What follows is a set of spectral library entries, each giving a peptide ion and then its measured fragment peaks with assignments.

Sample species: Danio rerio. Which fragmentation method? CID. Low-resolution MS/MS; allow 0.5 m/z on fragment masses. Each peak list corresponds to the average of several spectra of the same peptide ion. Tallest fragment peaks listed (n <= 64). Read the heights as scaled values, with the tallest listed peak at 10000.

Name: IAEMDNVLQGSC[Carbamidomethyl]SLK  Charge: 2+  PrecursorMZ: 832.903
m/z = 347.0, height = 1194;
m/z = 507.2, height = 3921, ion = y4;
m/z = 508.2, height = 1656, ion = y4 isotope;
m/z = 560.2, height = 1580, ion = b5;
m/z = 571.2, height = 1293;
m/z = 572.4, height = 1909;
m/z = 594.4, height = 2832, ion = y5;
m/z = 651.4, height = 8965, ion = y6;
m/z = 652.4, height = 3206, ion = y6 isotope;
m/z = 653.2, height = 1566;
m/z = 657.2, height = 1257, ion = b6-NH3;
m/z = 658.4, height = 1630;
m/z = 723.4, height = 1298;
m/z = 738.4, height = 1219;
m/z = 745.8, height = 1306;
m/z = 747.8, height = 2839;
m/z = 748.4, height = 1935;
m/z = 754.2, height = 1223;
m/z = 756.4, height = 4160, ion = b7-NH3;
m/z = 757.4, height = 1709, ion = b7-NH3 isotope;
m/z = 758.2, height = 1405;
m/z = 761.6, height = 1666;
m/z = 762.4, height = 3022, ion = y7-NH3;
m/z = 763.4, height = 1902, ion = y7-NH3 isotope;
m/z = 764.0, height = 1281;
m/z = 773.4, height = 1902, ion = b7;
m/z = 774.2, height = 1331;
m/z = 776.2, height = 1318;
m/z = 777.6, height = 1373;
m/z = 779.4, height = 6523, ion = y7;
m/z = 780.4, height = 2382, ion = y7 isotope;
m/z = 803.0, height = 1898;
m/z = 815.0, height = 1266;
m/z = 819.6, height = 1418;
m/z = 824.2, height = 4666, ion = p-H2O++;
m/z = 825.0, height = 3904;
m/z = 825.6, height = 1763;
m/z = 828.0, height = 2725;
m/z = 852.4, height = 1898;
m/z = 869.4, height = 1837, ion = b8-NH3;
m/z = 886.4, height = 2260, ion = b8;
m/z = 887.4, height = 1309, ion = b8 isotope;
m/z = 892.4, height = 10000, ion = y8;
m/z = 893.4, height = 4341, ion = y8 isotope;
m/z = 894.4, height = 1979;
m/z = 991.6, height = 1490, ion = y9;
m/z = 992.6, height = 1924;
m/z = 997.4, height = 2185, ion = b9-NH3;
m/z = 1014.4, height = 4878, ion = b9;
m/z = 1015.4, height = 2141, ion = b9 isotope;
m/z = 1016.0, height = 1322;
m/z = 1072.4, height = 1353;
m/z = 1105.6, height = 2634, ion = y10;
m/z = 1106.6, height = 1266, ion = y10 isotope;
m/z = 1107.8, height = 1569;
m/z = 1140.6, height = 1338, ion = b11-H2O;
m/z = 1158.6, height = 1550, ion = b11;
m/z = 1159.6, height = 1195, ion = b11 isotope;
m/z = 1220.6, height = 1825, ion = y11;
m/z = 1221.8, height = 1599;
m/z = 1319.4, height = 1224;
m/z = 1352.6, height = 1541;
m/z = 1500.8, height = 1309, ion = b14-H2O;
m/z = 1518.8, height = 1791, ion = b14
Certainty: 99%

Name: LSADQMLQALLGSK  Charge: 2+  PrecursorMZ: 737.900
m/z = 291.0, height = 6084, ion = y3;
m/z = 387.0, height = 2439;
m/z = 404.2, height = 6792, ion = y4;
m/z = 405.2, height = 1915, ion = y4 isotope;
m/z = 497.2, height = 1968, ion = b5-H2O;
m/z = 498.2, height = 2223, ion = b5-NH3;
m/z = 515.2, height = 3147, ion = b5;
m/z = 516.0, height = 1826;
m/z = 517.4, height = 4905, ion = y5;
m/z = 518.2, height = 1910;
m/z = 588.4, height = 10000, ion = y6;
m/z = 589.2, height = 3147;
m/z = 611.2, height = 1722;
m/z = 628.2, height = 3164, ion = b6-H2O;
m/z = 629.2, height = 2607;
m/z = 646.2, height = 2435, ion = b6;
m/z = 681.4, height = 1678, ion = y13++;
m/z = 699.4, height = 2693, ion = y7-NH3;
m/z = 700.4, height = 1667;
m/z = 716.4, height = 9282, ion = y7;
m/z = 717.4, height = 3826, ion = y7 isotope;
m/z = 718.4, height = 1918;
m/z = 720.0, height = 2050;
m/z = 720.4, height = 2228;
m/z = 729.0, height = 6641, ion = p-H2O++;
m/z = 729.4, height = 7749;
m/z = 729.8, height = 4004;
m/z = 741.4, height = 1923, ion = b7-H2O;
m/z = 759.4, height = 2153, ion = b7;
m/z = 760.4, height = 1688;
m/z = 812.4, height = 1949;
m/z = 827.4, height = 1871;
m/z = 828.4, height = 3364;
m/z = 829.6, height = 9976, ion = y8;
m/z = 830.6, height = 4783, ion = y8 isotope;
m/z = 831.6, height = 2455;
m/z = 869.4, height = 2224, ion = b8-H2O;
m/z = 870.4, height = 1989;
m/z = 871.4, height = 1737;
m/z = 887.4, height = 2920, ion = b8;
m/z = 888.4, height = 1818, ion = b8 isotope;
m/z = 940.4, height = 2281, ion = b9-H2O;
m/z = 941.4, height = 1949;
m/z = 942.6, height = 1658;
m/z = 958.4, height = 2157, ion = b9;
m/z = 960.6, height = 6240, ion = y9;
m/z = 961.6, height = 3499, ion = y9 isotope;
m/z = 962.6, height = 1833;
m/z = 1053.6, height = 2583, ion = b10-H2O;
m/z = 1054.6, height = 2371;
m/z = 1071.6, height = 3711, ion = b10;
m/z = 1072.6, height = 2496, ion = b10 isotope;
m/z = 1073.4, height = 1842;
m/z = 1088.6, height = 3689, ion = y10;
m/z = 1089.6, height = 2347, ion = y10 isotope;
m/z = 1166.6, height = 2135, ion = b11-H2O;
m/z = 1167.6, height = 2200, ion = b11-NH3;
m/z = 1184.6, height = 4089, ion = b11;
m/z = 1185.6, height = 2739;
m/z = 1186.6, height = 1912;
m/z = 1203.6, height = 2222, ion = y11;
m/z = 1204.8, height = 1832;
m/z = 1241.8, height = 1697;
m/z = 1274.8, height = 1748, ion = y12
Certainty: 99%

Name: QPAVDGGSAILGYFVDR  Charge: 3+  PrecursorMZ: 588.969
m/z = 289.6, height = 1207;
m/z = 290.2, height = 1703, ion = y2;
m/z = 290.8, height = 565;
m/z = 379.2, height = 681;
m/z = 389.2, height = 2379, ion = y3;
m/z = 426.2, height = 578;
m/z = 435.4, height = 985, ion = y7++;
m/z = 435.8, height = 834;
m/z = 439.8, height = 573, ion = b10-H2O++;
m/z = 440.2, height = 835;
m/z = 448.8, height = 2947, ion = b10++;
m/z = 449.2, height = 984;
m/z = 496.4, height = 1289, ion = b11-H2O++;
m/z = 496.8, height = 1897;
m/z = 497.4, height = 778;
m/z = 497.8, height = 590;
m/z = 505.4, height = 5757, ion = b11++;
m/z = 505.8, height = 3989;
m/z = 506.4, height = 1122;
m/z = 525.0, height = 737;
m/z = 525.4, height = 850;
m/z = 533.8, height = 3684, ion = b12++;
m/z = 534.4, height = 1295;
m/z = 534.8, height = 613;
m/z = 536.4, height = 2465, ion = y4;
m/z = 537.4, height = 548, ion = y4 isotope;
m/z = 538.0, height = 581;
m/z = 577.0, height = 1213;
m/z = 577.4, height = 1257;
m/z = 580.2, height = 533;
m/z = 583.0, height = 2839, ion = p-H2O+++;
m/z = 584.0, height = 1091;
m/z = 606.4, height = 543, ion = b13-H2O++;
m/z = 615.4, height = 2666, ion = b13++;
m/z = 615.8, height = 1396;
m/z = 616.4, height = 754;
m/z = 628.4, height = 521;
m/z = 680.4, height = 674;
m/z = 685.4, height = 662, ion = y13++;
m/z = 685.8, height = 894;
m/z = 688.8, height = 1425, ion = b14++;
m/z = 689.4, height = 1754;
m/z = 699.4, height = 3687, ion = y5;
m/z = 700.4, height = 1260, ion = y5 isotope;
m/z = 729.4, height = 987, ion = b15-H2O++;
m/z = 729.8, height = 1349;
m/z = 730.4, height = 772;
m/z = 738.4, height = 4360, ion = b15++;
m/z = 739.0, height = 3701;
m/z = 739.4, height = 1863;
m/z = 749.4, height = 623;
m/z = 756.4, height = 10000, ion = y6;
m/z = 757.4, height = 3657, ion = y6 isotope;
m/z = 758.4, height = 1299;
m/z = 759.2, height = 667;
m/z = 783.4, height = 1412, ion = b9;
m/z = 784.4, height = 715, ion = b9 isotope;
m/z = 785.4, height = 559;
m/z = 869.6, height = 1136, ion = y7;
m/z = 870.6, height = 721, ion = y7 isotope;
m/z = 878.4, height = 526;
m/z = 879.4, height = 806;
m/z = 896.4, height = 2573, ion = b10;
m/z = 897.4, height = 1534, ion = b10 isotope
Certainty: 99%

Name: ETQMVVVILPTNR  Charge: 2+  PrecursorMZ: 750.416
m/z = 470.2, height = 286;
m/z = 471.2, height = 413;
m/z = 487.4, height = 10000, ion = y4;
m/z = 488.4, height = 2961, ion = y4 isotope;
m/z = 489.4, height = 516;
m/z = 571.2, height = 412;
m/z = 589.2, height = 515;
m/z = 590.2, height = 405;
m/z = 599.8, height = 713;
m/z = 600.4, height = 4302, ion = y5;
m/z = 601.4, height = 1469, ion = y5 isotope;
m/z = 602.4, height = 298;
m/z = 635.8, height = 276;
m/z = 650.4, height = 555;
m/z = 670.4, height = 491, ion = b6-H2O;
m/z = 688.4, height = 566, ion = b6;
m/z = 689.4, height = 405;
m/z = 704.6, height = 304;
m/z = 711.4, height = 346;
m/z = 713.4, height = 1075, ion = y6;
m/z = 714.4, height = 720;
m/z = 715.4, height = 310;
m/z = 722.6, height = 513;
m/z = 731.4, height = 266;
m/z = 732.6, height = 286;
m/z = 734.8, height = 284;
m/z = 736.0, height = 283;
m/z = 737.6, height = 291;
m/z = 739.8, height = 770;
m/z = 741.4, height = 386;
m/z = 742.0, height = 647;
m/z = 742.4, height = 263;
m/z = 742.8, height = 510;
m/z = 743.2, height = 547;
m/z = 745.0, height = 281;
m/z = 769.4, height = 514;
m/z = 770.4, height = 460;
m/z = 771.4, height = 286;
m/z = 772.4, height = 292;
m/z = 773.6, height = 292;
m/z = 784.4, height = 277;
m/z = 787.4, height = 680, ion = b7;
m/z = 812.6, height = 1118, ion = y7;
m/z = 813.6, height = 465, ion = y7 isotope;
m/z = 814.6, height = 304;
m/z = 851.6, height = 384;
m/z = 882.6, height = 772, ion = b8-H2O;
m/z = 883.6, height = 722;
m/z = 885.4, height = 341;
m/z = 890.8, height = 549;
m/z = 900.6, height = 2527, ion = b8;
m/z = 901.6, height = 1281, ion = b8 isotope;
m/z = 902.6, height = 586;
m/z = 903.4, height = 346;
m/z = 911.6, height = 823, ion = y8;
m/z = 912.6, height = 545, ion = y8 isotope;
m/z = 922.4, height = 298;
m/z = 995.6, height = 757, ion = b9-H2O;
m/z = 996.6, height = 604;
m/z = 997.8, height = 337;
m/z = 1013.8, height = 5225, ion = b9;
m/z = 1014.6, height = 3335;
m/z = 1015.6, height = 1036;
m/z = 1016.6, height = 393
Certainty: 99%